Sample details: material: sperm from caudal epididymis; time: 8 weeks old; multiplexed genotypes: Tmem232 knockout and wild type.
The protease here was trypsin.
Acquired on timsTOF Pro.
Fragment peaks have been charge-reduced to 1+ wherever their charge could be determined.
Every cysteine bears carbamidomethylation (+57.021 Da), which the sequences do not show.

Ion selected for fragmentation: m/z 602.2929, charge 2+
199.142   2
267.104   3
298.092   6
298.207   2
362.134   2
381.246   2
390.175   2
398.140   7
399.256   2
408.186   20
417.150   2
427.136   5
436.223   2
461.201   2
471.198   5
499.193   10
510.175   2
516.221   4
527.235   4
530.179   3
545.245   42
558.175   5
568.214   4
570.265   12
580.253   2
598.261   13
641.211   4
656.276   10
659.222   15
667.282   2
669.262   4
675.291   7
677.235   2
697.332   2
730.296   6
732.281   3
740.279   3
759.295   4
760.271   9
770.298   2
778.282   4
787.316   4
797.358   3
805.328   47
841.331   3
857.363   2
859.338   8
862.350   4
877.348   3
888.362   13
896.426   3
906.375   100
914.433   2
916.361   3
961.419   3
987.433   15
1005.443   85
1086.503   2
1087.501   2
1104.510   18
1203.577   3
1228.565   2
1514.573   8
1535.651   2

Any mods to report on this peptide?
No, there is none to report.

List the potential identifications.
VVVTMEHCTK
Estimated confidence: very high

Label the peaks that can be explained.
199.14 is b(2) | 267.10 is internal EH | 298.09 is internal HC | 298.21 is b(3) | 362.13 is internal TME | 381.25 is b(4)-H2O | 390.18 is y(3)-H2O | 399.26 is b(4) | 408.19 is y(3) | 427.14 is internal EHC | 461.20 is internal VTME | 499.19 is internal TMEH | 527.24 is y(4)-H2O | 545.25 is y(4) | 558.18 is internal MEHC | 656.28 is y(5)-H2O | 787.32 is y(6)-H2O | 805.33 is y(6) | 888.36 is y(7)-H2O | 906.38 is y(7) | 987.43 is y(8)-H2O | 1005.44 is y(8) | 1086.50 is y(9)-H2O | 1087.50 is y(9)-H2O+i | 1104.51 is y(9) | 1203.58 is precursor

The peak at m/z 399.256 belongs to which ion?
Ion: b(4). m/z: 399.256. Corresponds to the first 4 residues (VVVT), charge 1+.